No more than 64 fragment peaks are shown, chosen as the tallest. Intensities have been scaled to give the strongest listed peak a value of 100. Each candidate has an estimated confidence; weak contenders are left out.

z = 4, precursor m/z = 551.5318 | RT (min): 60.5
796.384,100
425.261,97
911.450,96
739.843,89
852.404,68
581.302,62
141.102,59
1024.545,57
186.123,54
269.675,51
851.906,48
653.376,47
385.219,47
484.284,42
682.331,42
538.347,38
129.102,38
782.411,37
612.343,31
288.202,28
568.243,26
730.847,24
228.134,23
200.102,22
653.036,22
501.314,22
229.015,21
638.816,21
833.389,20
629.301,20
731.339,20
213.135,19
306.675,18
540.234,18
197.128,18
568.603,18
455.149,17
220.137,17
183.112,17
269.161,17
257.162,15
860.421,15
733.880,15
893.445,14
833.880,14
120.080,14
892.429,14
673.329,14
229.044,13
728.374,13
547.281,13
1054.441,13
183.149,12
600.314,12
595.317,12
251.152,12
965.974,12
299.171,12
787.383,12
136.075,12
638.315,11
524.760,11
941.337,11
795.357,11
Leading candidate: K[Carbamidomethyl]AQVQLDSDHLEEDIHRL - 0.55 or [Carbamidomethyl]-KAQVQLDSDHLEEDIHRL - 0.30
Same sequence; the site is what is uncertain.
Measured neutral mass: 2202.098 Da
Explained peaks under the best match:
- 796.384: y13²⁺
- 425.261: y3
- 911.450: y7
- 739.843: y12²⁺
- 852.404: y14-NH3²⁺ 13C
- 581.302: y9²⁺
- 1024.545: y8
- 269.675: y4²⁺
- 851.906: y14-NH3²⁺
- 653.376: y5
- 385.219: b3
- 484.284: b4
- 682.331: y11²⁺
- 538.347: y4
- 782.411: y6
- 612.343: b5
- 288.202: y2
- 730.847: y12-H2O²⁺
- 228.134: int(QV)
- 200.102: int(AQ)
- 638.816: y10²⁺
- 833.389: b14²⁺
- 731.339: y12-NH3²⁺
- 213.135: y3²⁺
- 306.675: b5²⁺
- 455.149: int(DSDH)
- 257.162: b2
- 860.421: y14²⁺
- 893.445: y7-H2O
- 120.080: b2-H2O²⁺
- 673.329: y17³⁺
- 547.281: p-NH3⁴⁺
- 595.317: b5-NH3
- 251.152: int(HL)
- 299.171: int(AQV)
- 787.383: y13-H2O²⁺
- 638.315: b11-NH3²⁺

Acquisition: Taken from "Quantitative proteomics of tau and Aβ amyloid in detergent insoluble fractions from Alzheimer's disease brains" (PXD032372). Species: Homo sapiens. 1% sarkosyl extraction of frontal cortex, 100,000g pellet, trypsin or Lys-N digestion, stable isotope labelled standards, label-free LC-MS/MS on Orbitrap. Sample conditions: material: frontal cortex; clinical group: Alzheimer's disease. Digested with Lys-N. These are HCD spectra acquired on Orbitrap Eclipse.